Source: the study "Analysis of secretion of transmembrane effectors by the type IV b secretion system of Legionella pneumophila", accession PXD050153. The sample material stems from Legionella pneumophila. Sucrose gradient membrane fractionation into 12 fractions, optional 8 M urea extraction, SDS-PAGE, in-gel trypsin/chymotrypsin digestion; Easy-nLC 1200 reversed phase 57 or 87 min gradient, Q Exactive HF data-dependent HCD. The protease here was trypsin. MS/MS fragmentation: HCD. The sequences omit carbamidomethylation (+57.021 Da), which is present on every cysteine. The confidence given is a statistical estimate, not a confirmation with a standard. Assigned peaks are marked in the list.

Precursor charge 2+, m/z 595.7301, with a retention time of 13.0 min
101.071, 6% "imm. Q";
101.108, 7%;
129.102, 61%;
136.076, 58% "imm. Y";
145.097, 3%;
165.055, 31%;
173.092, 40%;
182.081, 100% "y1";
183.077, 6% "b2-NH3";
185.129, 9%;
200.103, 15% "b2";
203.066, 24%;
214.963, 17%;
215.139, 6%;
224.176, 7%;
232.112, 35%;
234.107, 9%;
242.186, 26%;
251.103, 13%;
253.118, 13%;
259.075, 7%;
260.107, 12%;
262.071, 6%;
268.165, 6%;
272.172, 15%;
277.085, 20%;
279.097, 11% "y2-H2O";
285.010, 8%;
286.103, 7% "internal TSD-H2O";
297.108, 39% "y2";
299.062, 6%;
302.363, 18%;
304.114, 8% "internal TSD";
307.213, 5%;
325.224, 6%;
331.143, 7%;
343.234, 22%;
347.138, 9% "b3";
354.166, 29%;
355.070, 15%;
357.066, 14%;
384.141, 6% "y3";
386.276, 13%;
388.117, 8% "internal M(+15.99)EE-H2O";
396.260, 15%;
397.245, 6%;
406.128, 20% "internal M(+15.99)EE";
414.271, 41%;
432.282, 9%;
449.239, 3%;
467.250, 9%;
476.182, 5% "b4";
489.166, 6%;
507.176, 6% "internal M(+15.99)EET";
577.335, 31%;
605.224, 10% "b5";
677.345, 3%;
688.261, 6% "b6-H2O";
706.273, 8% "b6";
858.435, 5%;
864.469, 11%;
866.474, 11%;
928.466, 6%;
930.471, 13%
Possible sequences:
  AQM(+15.99)EETTSDY (confidence 99%)
Mods: oxidation on M3 | Chemical formula: C47H71N11O23S | Theoretical neutral mass: 1189.4445 Da | Mass error: +1.0 ppm | Neutral mass: 1189.446 Da